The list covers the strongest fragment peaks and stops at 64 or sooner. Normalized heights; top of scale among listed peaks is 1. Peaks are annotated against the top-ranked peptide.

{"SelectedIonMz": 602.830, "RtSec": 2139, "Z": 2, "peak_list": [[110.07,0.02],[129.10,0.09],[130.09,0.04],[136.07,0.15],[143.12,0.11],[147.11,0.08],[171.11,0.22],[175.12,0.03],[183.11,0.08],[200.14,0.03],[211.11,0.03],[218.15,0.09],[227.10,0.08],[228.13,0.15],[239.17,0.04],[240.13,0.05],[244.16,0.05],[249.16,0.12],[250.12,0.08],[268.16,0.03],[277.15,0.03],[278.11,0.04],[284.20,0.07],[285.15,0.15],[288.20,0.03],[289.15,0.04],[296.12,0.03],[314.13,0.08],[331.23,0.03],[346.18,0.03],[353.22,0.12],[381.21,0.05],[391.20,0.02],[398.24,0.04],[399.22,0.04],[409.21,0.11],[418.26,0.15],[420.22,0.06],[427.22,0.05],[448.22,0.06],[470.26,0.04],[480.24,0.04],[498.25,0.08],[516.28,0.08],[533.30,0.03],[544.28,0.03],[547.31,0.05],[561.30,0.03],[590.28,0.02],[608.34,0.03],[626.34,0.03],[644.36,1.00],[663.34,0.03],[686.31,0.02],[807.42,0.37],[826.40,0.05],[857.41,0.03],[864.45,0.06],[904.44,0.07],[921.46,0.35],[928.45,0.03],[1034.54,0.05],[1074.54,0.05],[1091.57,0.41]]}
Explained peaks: {"y1": 147.11, "y2": 218.15, "y3": 331.23, "y4": 418.26, "y5": 547.31, "y6": 644.36, "y7": 807.42, "y8": 921.46, "y9": 1034.54, "y10": 1091.57, "b2": 171.11, "b3": 284.20, "b4": 398.24, "b5": 561.30, "y1-H2O": 129.10, "y1-NH3": 130.09, "y2-H2O": 200.14, "y6-H2O": 626.34, "y8-NH3": 904.44, "y10-NH3": 1074.54, "b4-NH3": 381.21, "b5-NH3": 544.28, "b8-NH3": 857.41, "a2": 143.12, "a5": 533.30, "PE internal": 227.10, "LN internal": 228.13, "NY-CO internal": 250.12, "NY internal": 278.11, "GLN internal": 285.15, "PES-H2O internal": 296.12, "PES internal": 314.13, "LNY internal": 391.20, "PESI internal": 427.22, "GLNY internal": 448.22, "PESIA internal": 498.25, "immonium Y": 136.07}
Call: IGLNYPESIAK (very high)
Elemental formula: C55H89N13O17; Share of listed intensity explained: 77%; Bond coverage: 10 of 10; Residues whose order the peaks leave open: none

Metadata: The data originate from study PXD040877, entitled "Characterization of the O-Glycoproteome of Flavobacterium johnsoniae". This sample is of Flavobacterium johnsoniae UW101 origin. Experimental condition: strain: UW101; extract: SDS-PAGE gel bands, trypsin digest. Digestion enzyme: trypsin. Mass spectrometer used: Orbitrap Fusion Lumos.